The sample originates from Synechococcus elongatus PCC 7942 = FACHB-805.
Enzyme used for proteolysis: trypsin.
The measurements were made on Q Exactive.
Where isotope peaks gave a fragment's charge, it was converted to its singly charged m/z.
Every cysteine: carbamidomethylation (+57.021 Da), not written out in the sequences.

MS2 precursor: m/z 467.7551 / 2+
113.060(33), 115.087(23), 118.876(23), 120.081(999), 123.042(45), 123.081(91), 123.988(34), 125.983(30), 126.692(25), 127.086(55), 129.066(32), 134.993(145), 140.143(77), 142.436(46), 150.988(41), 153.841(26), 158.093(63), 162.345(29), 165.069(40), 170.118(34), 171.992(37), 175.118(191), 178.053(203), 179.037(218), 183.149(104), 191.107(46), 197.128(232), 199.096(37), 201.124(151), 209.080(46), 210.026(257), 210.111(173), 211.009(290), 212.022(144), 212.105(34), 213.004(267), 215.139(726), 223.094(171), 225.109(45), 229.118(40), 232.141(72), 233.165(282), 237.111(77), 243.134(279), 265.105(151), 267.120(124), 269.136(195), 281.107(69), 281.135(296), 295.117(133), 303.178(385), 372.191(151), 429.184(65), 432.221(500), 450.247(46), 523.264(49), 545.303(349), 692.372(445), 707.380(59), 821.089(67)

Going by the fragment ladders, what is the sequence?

Precursor record: m/z 467.7551 | charge 2+ | neutral mass 933.496 Da.

The y-ion series, read from the C-terminus, with a start of 19.018 (water plus a proton):
y1 175.118: +156.100 = R
y2 232.141: +57.023 = G
y3 303.178: +71.037 = A
y4 432.221: +129.043 = E
y5 545.303: +113.082 = L/I
y6 692.372: +147.069 = F
Going from the last y ion to the whole peptide (MH+): 242.13 = a mass that would fit E + L/I, or K + N

The steps fix (242.13 Da)FLEAGR, where a mass stands for residues that they leave open. L stands for leucine or isoleucine, which have the same mass.

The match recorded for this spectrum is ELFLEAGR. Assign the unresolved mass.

242.13 = EL (calculated 242.127)
Whole peptide: calculated 933.492 Da, measured 933.496.

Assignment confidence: 99%
Peak labels: y1+ +R 175.118, y2+ +G 232.141, y3+ +A 303.178, y4+ +E 432.221, y5+ +L 545.303, y6+ +F 692.372, b2+ +EL 243.134, y1-NH3+ 158.093, b3-H2O+ 372.191, a2+ 215.139, int(AG) 129.066, F immonium 120.081